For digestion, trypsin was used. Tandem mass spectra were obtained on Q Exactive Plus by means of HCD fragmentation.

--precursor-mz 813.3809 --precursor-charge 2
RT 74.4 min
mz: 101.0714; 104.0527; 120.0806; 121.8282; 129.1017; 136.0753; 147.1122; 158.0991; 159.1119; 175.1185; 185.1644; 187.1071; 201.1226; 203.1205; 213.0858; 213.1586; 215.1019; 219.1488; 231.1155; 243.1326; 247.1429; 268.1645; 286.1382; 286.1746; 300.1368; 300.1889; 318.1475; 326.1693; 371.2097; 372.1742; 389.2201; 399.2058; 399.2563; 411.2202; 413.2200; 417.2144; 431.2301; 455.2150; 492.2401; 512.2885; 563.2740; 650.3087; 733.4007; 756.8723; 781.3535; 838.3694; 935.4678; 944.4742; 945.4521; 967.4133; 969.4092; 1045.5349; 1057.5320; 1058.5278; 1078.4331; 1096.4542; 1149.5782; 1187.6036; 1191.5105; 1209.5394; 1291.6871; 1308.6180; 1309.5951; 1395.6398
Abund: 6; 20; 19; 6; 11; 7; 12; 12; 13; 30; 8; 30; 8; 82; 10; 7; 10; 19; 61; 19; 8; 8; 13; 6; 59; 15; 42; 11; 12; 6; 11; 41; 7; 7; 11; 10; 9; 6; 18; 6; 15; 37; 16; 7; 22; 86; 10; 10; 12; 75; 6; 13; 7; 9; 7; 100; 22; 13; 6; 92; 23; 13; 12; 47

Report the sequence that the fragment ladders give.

Precursor at m/z 813.3809 and 2+, hence neutral mass 1624.747 Da.

y series, reading in from the C-terminus, initial value water plus a proton (19.018):
y1 175.1185: +156.1007 = R
y 492.2401: +317.1216 = a gap consistent with M + W
y 563.2740: +71.0339 = A
y 650.3087: +87.0347 = S
y 781.3535: +131.0448 = M
y 838.3694: +57.0159 = G
y 967.4133: +129.0439 = E
y 1096.4542: +129.0409 = E
y 1209.5394: +113.0852 = L/I
y 1308.6180: +99.0786 = V
y 1395.6398: +87.0218 = S
Gap between the last y ion and the whole peptide (MH+): 230.11 = a gap consistent with M + V

b ions in order from the N-terminus, measured from a proton (1.007):
b2 231.1155: +230.1082 = a gap consistent with E + T, or M + V
b3 318.1475: +87.0320 = S
b4 417.2144: +99.0669 = V

These singly charged ions give only part of the sequence: [gap 230.1082]SVLEEGMSA[gap 317.1216]R. L is written for L/I.

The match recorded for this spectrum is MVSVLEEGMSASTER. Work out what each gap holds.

MV accounts for the 230.1082 gap (calc. 230.109).
STE accounts for the 317.1216 gap (calc. 317.122).
The peptide's calculated mass is 1624.744 Da.

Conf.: 0.99
Interpreted peaks:
- y1, 175.1185
- y4, 492.2401
- y5, 563.2740
- y6, 650.3087
- y7, 781.3535
- y8, 838.3694
- y9, 967.4133
- y10, 1096.4542
- y11, 1209.5394
- y12, 1308.6180
- y13, 1395.6398
- b2, 231.1155
- b3, 318.1475
- b4, 417.2144
- b3-H2O, 300.1368
- b4-H2O, 399.2058
- b5-H2O, 512.2885
- a2, 203.1205
- a4, 389.2201
- int VS-CO, 159.1119
- int VL-CO, 185.1644
- int VS, 187.1071
- int VL, 213.1586
- int LE, 243.1326
- int VSV-H2O, 268.1645
- int VSV, 286.1746
- int SVL, 300.1889
- int LEE, 372.1742
- int VSVL, 399.2563
- Imm-M, 104.0527